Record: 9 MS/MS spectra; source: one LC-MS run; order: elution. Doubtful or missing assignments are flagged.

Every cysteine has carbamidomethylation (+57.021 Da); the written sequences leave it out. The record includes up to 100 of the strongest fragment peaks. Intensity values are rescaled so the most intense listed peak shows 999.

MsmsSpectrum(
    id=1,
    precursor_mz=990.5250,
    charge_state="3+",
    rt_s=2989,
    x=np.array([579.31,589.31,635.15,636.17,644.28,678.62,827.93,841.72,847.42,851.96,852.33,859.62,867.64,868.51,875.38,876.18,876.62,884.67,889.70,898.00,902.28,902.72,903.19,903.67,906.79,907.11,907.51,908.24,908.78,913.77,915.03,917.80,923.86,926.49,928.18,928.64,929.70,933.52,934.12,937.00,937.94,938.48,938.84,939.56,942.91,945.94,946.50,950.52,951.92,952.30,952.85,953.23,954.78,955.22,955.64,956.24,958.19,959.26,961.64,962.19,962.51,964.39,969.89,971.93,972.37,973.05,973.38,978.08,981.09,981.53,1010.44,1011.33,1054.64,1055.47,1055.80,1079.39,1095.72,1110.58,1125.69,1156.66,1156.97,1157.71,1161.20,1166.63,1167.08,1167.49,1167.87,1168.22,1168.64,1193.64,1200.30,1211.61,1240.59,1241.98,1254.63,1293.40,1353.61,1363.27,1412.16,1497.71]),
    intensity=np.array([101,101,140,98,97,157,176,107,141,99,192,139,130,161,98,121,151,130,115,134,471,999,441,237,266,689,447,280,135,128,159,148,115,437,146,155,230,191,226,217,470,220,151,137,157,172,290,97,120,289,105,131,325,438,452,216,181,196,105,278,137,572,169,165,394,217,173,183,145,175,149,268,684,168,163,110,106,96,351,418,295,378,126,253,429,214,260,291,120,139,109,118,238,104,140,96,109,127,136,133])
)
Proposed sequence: IMLEEETDPLKKADAKPSLAEEAVAAAK selected as M+1
Estimated confidence: 30%
Lower-ranked matches: none in contention
Peak assignments:
- 859.62: y9
- 972.37: y10
- 1156.66: y12
- 678.62: y14++
- 1241.98: y24++
- 907.11: b16++
- 955.64: b17++

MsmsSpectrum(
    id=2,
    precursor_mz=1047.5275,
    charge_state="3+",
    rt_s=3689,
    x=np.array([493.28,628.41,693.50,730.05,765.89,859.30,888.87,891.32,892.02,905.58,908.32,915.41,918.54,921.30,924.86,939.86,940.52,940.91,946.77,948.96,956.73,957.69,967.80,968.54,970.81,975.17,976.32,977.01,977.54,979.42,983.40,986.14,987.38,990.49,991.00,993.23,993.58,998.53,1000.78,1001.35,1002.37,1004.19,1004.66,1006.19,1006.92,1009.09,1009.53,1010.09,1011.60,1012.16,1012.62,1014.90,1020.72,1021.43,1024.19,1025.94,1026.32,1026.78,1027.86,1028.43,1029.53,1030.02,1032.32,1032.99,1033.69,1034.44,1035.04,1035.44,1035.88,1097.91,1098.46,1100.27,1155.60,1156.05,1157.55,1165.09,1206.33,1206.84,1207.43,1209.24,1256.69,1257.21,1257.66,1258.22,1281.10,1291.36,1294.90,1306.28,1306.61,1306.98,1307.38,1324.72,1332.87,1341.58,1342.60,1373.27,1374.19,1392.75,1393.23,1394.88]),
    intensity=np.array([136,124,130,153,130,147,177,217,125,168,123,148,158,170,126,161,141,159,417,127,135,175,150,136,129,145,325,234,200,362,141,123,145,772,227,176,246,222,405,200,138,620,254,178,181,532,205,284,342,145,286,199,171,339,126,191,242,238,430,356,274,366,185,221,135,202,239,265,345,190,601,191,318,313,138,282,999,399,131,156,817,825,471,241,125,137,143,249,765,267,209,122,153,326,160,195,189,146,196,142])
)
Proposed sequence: SVVATAVTTDTSGIEVDTVTEAELKENGFR selected as M+1
Estimated confidence: 45%
Lower-ranked matches: SVVATAVTTDTSGIEVDTVTEAELKEN[Deamidated]GFR, probability 30%
A deamidated peptide is hard to tell from a heavier isotope of the unmodified one.
Peak assignments (top candidate):
- 493.28: y4
- 1392.75: y12
- 1004.19: y18++
- 1098.46: y20++
- 1155.60: y21++
- 1206.33: y22++
- 1256.69: y23++
- 1306.61: y24++
- 1341.58: y25++
- 628.41: b7
- 1030.02: b21-H2O++

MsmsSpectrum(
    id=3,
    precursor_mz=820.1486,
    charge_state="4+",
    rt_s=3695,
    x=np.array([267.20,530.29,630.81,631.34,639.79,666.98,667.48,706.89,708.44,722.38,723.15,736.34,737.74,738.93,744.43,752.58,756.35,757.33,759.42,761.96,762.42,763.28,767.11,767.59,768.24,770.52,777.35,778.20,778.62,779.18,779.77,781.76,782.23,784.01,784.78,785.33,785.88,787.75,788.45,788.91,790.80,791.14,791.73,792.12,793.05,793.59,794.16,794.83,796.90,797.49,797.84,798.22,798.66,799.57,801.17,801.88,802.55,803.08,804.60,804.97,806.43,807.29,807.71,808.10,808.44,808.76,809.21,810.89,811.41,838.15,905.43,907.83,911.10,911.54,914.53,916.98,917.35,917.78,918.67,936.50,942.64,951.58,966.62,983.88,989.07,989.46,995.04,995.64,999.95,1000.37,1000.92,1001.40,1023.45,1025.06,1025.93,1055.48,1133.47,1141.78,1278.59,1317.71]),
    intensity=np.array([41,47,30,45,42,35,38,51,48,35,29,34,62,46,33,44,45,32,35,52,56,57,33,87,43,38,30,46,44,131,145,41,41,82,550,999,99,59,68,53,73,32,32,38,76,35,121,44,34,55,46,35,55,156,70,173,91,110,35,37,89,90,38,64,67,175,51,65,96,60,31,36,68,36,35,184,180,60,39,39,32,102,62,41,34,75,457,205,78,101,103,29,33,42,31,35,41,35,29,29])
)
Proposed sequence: YMSFPGSHNQEPEVAFNISDKLAALNSGPR selected as M+1
Estimated confidence: 85%
Lower-ranked matches: none in contention
Molecular formula: C144H218N40O46S | Bond coverage: 8 of 29 | Stretches of unproven order: Y1-M2, S3-F4, P5-E11, E13-A15, F16-S19, D20-L22, A23-L25, N26-R30
Peak assignments:
- 530.29: y5
- 785.33: y8
- 1141.78: y11
- 801.88: y15++
- 951.58: y18++
- 1000.37: y19++
- 916.98: y26+++
- 995.04: y28+++
- 1278.59: b11
- 784.78: y22-H2O+++
- 267.20: a2

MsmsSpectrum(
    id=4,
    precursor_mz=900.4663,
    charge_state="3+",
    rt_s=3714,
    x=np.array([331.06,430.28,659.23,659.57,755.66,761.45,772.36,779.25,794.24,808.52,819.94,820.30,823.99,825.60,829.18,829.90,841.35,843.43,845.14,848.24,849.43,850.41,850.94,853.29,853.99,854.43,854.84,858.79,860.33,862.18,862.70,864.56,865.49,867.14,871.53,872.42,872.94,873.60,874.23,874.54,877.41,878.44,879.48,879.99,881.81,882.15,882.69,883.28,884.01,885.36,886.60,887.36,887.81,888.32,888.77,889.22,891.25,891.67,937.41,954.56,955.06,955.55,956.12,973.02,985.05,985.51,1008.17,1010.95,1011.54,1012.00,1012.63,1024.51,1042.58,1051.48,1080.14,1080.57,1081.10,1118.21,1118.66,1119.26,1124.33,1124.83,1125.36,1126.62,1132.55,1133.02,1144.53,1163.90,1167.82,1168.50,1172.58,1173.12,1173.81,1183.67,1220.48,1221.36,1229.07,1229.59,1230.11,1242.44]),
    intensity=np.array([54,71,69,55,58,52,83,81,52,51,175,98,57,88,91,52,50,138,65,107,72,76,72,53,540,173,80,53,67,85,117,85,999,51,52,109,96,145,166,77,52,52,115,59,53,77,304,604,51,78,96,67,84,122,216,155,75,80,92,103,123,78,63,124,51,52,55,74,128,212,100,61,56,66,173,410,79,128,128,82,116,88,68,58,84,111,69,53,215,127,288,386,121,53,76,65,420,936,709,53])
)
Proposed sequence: IQLGQGSAASITTNMLKN[Deamidated]EGVGAFYK
Estimated confidence: 25%
Lower-ranked matches: IQLGQGSAASITTN[Deamidated]MLKNEGVGAFYK, probability 5%
Same sequence; the site is what is uncertain.
Peak assignments (top candidate):
- 985.51: y9
- 937.41: y17++
- 973.02: y18++
- 1080.57: y21++
- 1144.53: y22++
- 1173.12: y23++
- 1229.59: y24++
- 820.30: y24+++
- 808.52: b9-H2O

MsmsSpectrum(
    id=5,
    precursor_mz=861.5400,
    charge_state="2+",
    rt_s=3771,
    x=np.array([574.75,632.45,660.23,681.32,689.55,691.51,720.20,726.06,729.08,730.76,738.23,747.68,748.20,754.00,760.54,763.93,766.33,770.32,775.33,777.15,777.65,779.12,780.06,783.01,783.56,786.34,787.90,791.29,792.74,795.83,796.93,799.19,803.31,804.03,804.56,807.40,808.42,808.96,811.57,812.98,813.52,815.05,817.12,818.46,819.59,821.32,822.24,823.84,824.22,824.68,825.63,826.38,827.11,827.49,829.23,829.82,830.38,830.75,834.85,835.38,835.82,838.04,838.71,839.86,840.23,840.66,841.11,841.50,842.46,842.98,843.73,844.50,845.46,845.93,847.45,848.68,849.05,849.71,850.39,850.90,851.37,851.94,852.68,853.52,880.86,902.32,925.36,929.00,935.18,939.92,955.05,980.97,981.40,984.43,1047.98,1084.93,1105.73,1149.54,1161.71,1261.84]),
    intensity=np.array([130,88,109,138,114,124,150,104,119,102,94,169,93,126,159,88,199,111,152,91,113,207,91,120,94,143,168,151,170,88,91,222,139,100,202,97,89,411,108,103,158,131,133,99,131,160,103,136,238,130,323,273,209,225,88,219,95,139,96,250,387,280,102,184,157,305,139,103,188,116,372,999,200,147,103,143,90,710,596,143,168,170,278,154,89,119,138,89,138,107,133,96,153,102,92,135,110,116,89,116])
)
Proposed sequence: none found

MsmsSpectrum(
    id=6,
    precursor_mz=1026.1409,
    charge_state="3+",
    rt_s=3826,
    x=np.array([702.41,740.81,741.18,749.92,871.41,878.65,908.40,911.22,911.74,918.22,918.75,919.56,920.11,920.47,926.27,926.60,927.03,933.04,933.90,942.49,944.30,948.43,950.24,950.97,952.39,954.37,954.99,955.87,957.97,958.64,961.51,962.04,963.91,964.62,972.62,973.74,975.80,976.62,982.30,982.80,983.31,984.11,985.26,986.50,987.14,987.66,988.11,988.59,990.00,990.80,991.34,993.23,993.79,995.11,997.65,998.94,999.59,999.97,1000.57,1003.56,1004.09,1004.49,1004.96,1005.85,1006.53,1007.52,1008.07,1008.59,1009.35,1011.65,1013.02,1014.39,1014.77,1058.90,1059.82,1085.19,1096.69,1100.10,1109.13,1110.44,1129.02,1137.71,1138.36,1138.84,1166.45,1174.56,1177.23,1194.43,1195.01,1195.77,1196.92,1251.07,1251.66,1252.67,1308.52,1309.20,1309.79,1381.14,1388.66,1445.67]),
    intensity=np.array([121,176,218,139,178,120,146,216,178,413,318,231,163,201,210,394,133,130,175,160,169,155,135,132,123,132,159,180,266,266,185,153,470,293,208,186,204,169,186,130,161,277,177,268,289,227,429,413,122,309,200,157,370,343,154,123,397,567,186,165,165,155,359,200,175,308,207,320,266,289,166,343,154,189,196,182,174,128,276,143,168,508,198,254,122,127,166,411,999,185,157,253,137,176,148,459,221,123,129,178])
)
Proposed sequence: GEICDINGTCVDAAEDEFFRLTTKEGK selected as M+1
Estimated confidence: 65%
Lower-ranked matches: GEICDIN[Deamidated]GTCVDAAEDEFFRLTTKEGK, probability 20%
A deamidated peptide is hard to tell from a heavier isotope of the unmodified one.
Peak assignments (top candidate):
- 871.41: y15++
- 1109.13: y19++
- 1137.71: y20++
- 1195.01: y21++
- 1251.07: y22++
- 1388.66: y24++
- 963.91: y25+++
- 998.94: b18++
- 1308.52: y23++ or b23++

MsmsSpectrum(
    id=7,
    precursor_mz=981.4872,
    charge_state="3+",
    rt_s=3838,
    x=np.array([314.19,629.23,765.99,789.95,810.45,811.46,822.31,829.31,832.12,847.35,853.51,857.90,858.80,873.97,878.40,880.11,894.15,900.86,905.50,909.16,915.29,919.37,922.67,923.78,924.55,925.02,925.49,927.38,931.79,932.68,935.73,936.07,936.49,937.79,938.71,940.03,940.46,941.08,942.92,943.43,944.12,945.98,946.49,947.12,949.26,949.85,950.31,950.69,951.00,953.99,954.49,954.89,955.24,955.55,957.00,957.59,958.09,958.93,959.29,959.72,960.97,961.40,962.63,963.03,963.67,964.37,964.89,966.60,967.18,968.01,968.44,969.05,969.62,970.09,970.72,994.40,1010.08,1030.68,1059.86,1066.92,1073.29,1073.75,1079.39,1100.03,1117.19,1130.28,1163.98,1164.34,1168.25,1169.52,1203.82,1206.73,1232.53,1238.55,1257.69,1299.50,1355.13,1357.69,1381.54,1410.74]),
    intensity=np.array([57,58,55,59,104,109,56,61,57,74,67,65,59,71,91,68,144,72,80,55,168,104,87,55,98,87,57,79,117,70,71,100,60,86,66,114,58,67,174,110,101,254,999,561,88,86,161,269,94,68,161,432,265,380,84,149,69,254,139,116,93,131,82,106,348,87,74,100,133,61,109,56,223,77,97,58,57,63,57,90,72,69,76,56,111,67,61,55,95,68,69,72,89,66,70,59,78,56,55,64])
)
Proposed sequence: SAKEAEEVAKQIEEYGGQAITFGGDVSK selected as M+1
Estimated confidence: 45%
Lower-ranked matches: none in contention
Peak assignments:
- 810.45: y8
- 994.40: y10
- 829.31: y16++
- 950.31: y18++
- 915.29: b9
- 853.51: b15++
- 1010.08: b19++
- 1066.92: b20++
- 1117.19: b21++
- 905.50: y9-H2O
- 946.49: y27-H2O+++ or y27-NH3+++

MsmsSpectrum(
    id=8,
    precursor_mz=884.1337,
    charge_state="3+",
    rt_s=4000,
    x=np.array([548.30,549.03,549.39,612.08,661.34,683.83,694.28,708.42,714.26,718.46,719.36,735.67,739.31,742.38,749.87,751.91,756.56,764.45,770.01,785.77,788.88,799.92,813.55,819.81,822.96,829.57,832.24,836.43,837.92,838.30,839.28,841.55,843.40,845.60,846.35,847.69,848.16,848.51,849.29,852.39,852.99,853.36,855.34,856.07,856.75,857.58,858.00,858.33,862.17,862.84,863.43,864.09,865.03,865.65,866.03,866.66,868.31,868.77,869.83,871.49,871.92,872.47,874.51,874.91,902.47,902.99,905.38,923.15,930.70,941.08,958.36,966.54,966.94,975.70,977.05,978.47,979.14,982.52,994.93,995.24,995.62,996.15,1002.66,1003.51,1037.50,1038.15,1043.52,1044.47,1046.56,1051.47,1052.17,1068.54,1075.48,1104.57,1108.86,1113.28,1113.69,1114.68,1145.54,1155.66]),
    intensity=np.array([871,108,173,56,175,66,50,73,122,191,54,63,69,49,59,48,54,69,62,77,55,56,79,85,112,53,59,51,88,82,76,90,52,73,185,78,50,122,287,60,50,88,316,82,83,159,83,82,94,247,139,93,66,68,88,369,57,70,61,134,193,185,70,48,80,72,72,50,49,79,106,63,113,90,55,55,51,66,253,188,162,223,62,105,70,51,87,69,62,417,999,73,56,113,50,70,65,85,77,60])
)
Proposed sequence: NLLYQQQLRQELFEQGLPFER selected as M+1
Estimated confidence: 85%
Lower-ranked matches: none in contention
Molecular formula: C120H185N33O35 | Bond coverage: 5 of 20 | Stretches of unproven order: N1-F13, P18-R21
Peak assignments:
- 548.30: y4
- 661.34: y5
- 718.46: y6
- 846.35: y7
- 837.92: b13++
- 994.93: b16++
- 1051.47: b17++
- 1104.57: y9-H2O
- 871.49: b7-NH3
- 719.36: y6 iso1

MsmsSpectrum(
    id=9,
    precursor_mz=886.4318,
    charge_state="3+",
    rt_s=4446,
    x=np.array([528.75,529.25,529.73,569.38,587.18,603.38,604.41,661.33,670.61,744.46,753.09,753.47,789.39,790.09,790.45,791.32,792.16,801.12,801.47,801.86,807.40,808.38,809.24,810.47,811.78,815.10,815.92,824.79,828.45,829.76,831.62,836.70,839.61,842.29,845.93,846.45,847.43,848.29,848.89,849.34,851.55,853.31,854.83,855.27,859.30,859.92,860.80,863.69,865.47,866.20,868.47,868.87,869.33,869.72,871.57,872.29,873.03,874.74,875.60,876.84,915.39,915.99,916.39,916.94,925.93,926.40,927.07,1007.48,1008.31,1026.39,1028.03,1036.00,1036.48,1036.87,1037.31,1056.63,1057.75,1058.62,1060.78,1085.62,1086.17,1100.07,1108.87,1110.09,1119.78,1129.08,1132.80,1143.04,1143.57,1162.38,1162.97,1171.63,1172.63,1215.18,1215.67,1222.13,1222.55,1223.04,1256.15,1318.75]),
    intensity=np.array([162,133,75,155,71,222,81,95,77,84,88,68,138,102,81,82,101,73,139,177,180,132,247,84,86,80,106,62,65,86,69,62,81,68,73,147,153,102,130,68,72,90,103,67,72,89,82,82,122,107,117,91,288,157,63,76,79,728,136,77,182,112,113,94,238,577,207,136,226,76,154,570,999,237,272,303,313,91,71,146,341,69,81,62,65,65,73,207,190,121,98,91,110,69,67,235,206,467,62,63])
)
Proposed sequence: no peptide assigned

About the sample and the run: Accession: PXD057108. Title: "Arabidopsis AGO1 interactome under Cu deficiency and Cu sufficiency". The origin of the sample is Arabidopsis thaliana. Proteins were proteolysed with trypsin. For these measurements the instrument was Orbitrap Fusion and fragmentation was done by CID. MS2 resolution: low (0.5 m/z tolerance).